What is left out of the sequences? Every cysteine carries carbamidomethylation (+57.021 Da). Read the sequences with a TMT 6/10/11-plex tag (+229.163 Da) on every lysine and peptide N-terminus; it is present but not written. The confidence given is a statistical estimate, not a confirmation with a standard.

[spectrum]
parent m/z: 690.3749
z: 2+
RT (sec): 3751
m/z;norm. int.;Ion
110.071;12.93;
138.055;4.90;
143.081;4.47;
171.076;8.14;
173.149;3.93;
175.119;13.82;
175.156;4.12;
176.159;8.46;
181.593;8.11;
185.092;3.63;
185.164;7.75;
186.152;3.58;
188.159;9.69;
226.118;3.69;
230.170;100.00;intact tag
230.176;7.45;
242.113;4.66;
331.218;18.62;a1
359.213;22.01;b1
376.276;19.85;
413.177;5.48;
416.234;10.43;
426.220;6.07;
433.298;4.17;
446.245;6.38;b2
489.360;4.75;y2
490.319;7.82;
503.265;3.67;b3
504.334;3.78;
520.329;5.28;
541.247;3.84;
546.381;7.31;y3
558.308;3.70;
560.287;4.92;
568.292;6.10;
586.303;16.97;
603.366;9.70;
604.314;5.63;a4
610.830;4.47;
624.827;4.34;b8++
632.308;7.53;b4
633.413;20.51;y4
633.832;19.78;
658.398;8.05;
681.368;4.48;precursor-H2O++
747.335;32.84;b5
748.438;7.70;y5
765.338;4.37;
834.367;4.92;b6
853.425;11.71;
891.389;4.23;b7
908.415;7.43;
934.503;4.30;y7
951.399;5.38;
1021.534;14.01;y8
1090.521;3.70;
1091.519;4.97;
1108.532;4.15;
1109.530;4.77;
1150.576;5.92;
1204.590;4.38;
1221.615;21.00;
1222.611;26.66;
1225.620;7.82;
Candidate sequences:
1) ESGEDSGKL (0.99)
Molecular formula: C52[13C]8H100N12[15N]2O22
Monoisotopic mass: 1378.7346 Da
Error: +0.5 ppm
Bonds covered: 8 of 8
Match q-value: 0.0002
Protein match: Phosphoinositide phospholipase C (PLCL1, A0A0B8S030)
Precursor neutral mass: 1378.735 Da
Order not shown by the fragments: none

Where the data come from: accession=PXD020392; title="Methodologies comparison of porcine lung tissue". Sample organism: Sus scrofa domesticus. Conditions of this sample: material: lung tissue; tmt mix: control and hydrogen sulfide inhalation lung samples; fraction: fraction 4. Proteins were proteolysed with trypsin. MS2 spectra: HCD, acquired on Orbitrap Fusion Lumos.